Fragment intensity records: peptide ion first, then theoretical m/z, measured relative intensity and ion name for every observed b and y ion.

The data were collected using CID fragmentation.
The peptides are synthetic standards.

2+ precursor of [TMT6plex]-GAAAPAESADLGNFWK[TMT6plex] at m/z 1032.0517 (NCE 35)
[287.192,2] <b1>
[358.229,21] <b2>
[376.276,9] <y1>
[429.266,50] <b3>
[500.303,70] <b4>
[562.355,22] <y2>
[597.356,3] <b5>
[668.393,11] <b6>
[709.423,16] <y3>
[782.404,1] <y12 2+>
[797.435,27] <b7>
[823.466,10] <y4>
[880.488,31] <y5>
[884.468,10] <b8>
[955.505,11] <b9>
[993.572,89] <y6>
[1070.532,92] <b10>
[1108.599,20] <y7>
[1179.636,13] <y8>
[1183.616,17] <b11>
[1240.637,7] <b12>
[1266.668,36] <y9>
[1354.680,13] <b13>
[1395.711,11] <y10>
[1466.748,6] <y11>
[1501.748,12] <b14>
[1563.800,100] <y12>
[1634.838,16] <y13>
[1687.828,9] <b15>
[1705.875,11] <y14>
[1776.912,3] <y15>

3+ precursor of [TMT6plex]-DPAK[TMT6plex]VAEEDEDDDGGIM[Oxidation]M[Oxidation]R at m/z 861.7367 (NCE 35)
[345.197,24] <b1>
[485.310,6] <b5 2+>
[520.829,6] <b6 2+>
[585.724,18] <y10 2+>
[649.871,12] <b8 2+>
[696.317,24] <y6>
[707.385,41] <b9 2+>
[707.758,24] <y12 2+>
[771.906,12] <b10 2+>
[811.344,18] <y7>
[829.420,71] <b11 2+>
[886.933,53] <b12 2+>
[926.371,12] <y8>
[944.447,100] <b13 2+>
[1058.010,12] <b16 2+>
[1120.006,29] <y18 2+>
[1170.440,6] <y10>
[1543.552,6] <y13>

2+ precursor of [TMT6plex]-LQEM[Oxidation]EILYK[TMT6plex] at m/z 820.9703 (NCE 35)
[343.254,37] <b1>
[376.276,84] <y1>
[471.313,41] <b2>
[521.296,1] <y6 2+>
[539.339,100] <y2>
[600.355,77] <b3>
[649.847,9] <y8 2+>
[652.423,69] <y3>
[747.391,14] <b4>
[765.507,68] <y4>
[876.433,42] <b5>
[894.550,24] <y5>
[989.518,43] <b6>
[1041.585,33] <y6>
[1102.602,62] <b7>
[1170.628,23] <y7>
[1265.665,57] <b8>
[1298.686,31] <y8>

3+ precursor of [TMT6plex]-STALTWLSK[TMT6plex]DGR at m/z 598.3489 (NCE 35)
[232.140,42] <y2>
[317.202,2] <b1>
[396.232,2] <y5 2+>
[489.287,7] <b3>
[545.814,4] <y7 2+>
[602.371,5] <b4>
[652.880,2] <y9 2+>
[688.398,4] <y10 2+>
[703.419,11] <b5>
[704.425,5] <y4>
[723.940,7] <b9 2+>
[738.922,4] <y11 2+>
[781.453,100] <b10 2+>
[791.457,4] <y5>
[809.964,15] <b11 2+>
[889.498,4] <b6>
[1002.582,2] <b7>

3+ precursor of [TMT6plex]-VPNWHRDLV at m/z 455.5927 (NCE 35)
[231.170,4] <y2>
[320.182,43] <y5 2+>
[329.239,29] <b1>
[346.197,4] <y3>
[413.222,29] <y6 2+>
[426.291,4] <b2>
[432.240,16] <b5 2+>
[502.298,43] <y4>
[510.290,12] <b6 2+>
[518.770,12] <y8 2+>
[540.334,69] <b3>
[567.804,100] <b7 2+>
[624.346,51] <b8 2+>
[639.357,63] <y5>
[726.414,19] <b4>
[825.437,7] <y6>